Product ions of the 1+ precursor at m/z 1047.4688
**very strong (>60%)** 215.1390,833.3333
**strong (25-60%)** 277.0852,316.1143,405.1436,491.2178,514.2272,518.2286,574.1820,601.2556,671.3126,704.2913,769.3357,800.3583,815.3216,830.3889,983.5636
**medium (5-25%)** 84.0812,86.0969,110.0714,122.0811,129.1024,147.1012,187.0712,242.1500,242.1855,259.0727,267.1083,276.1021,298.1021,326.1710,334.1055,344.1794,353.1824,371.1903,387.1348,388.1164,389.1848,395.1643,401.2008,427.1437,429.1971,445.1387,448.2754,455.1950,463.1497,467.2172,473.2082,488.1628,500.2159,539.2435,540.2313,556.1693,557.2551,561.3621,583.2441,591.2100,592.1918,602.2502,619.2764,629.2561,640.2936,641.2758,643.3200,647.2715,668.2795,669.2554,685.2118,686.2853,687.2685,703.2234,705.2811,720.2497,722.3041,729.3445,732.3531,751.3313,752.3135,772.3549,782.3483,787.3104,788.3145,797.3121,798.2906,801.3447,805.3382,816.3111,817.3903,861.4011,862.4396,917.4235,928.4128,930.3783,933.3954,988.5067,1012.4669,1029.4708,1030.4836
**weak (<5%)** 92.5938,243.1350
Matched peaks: 215.1390 y(2) +PV, 344.1794 y(3) +E, 491.2178 y(4) +M(ox), 619.2764 y(5) +Q, 732.3531 y(6) +L, 861.4011 y(7) +E, 187.0712 b(2) +GE, 316.1143 b(3) +E, 429.1971 b(4) +L, 557.2551 b(5) +Q, 704.2913 b(6) +M(ox), 833.3333 b(7) +E, 930.3783 b(8) +P, 326.1710 y(3)-H2O, 473.2082 y(4)-H2O, 602.2502 y(5)-NH3, 539.2435 b(5)-H2O, 540.2313 b(5)-NH3, 640.2936 b(6)-CH4SO, 686.2853 b(6)-H2O, 687.2685 b(6)-NH3, 769.3357 b(7)-CH4SO, 815.3216 b(7)-H2O, 816.3111 b(7)-NH3, 401.2008 a(4), 805.3382 a(7), 353.1824 internal ELQ-H2O, 371.1903 internal ELQ, 387.1348 internal QM(ox)E-H2O, 389.1848 internal LQM(ox), 405.1436 internal QM(ox)E, 518.2286 internal ELQM(ox), 86.0969 imm(L/I)
What it could be:
  GEELQM(ox)EPV	almost certain
Modified residues: oxidation on M6 | Precursor mass error: +2.4 ppm | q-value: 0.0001 | Protein match: Prenylated Rab acceptor protein 1 (RABAC1, Q9UI14) | Residues: 177-185 | Species: Homo sapiens | Order taken from the database: G1-E2

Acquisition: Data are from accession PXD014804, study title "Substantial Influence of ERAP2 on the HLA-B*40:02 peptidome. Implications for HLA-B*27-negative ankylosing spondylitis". Organism(s): Homo sapiens. The sample: strain: HMy2.C1R transfected with HLA-B*40:02; material: B lymphoblastoid cells; extract: HLA class I-bound peptides (W6/32 immunoaffinity, acid elution). Take into account that no protease digestion was applied to these peptides. Acquired on Q Exactive with HCD.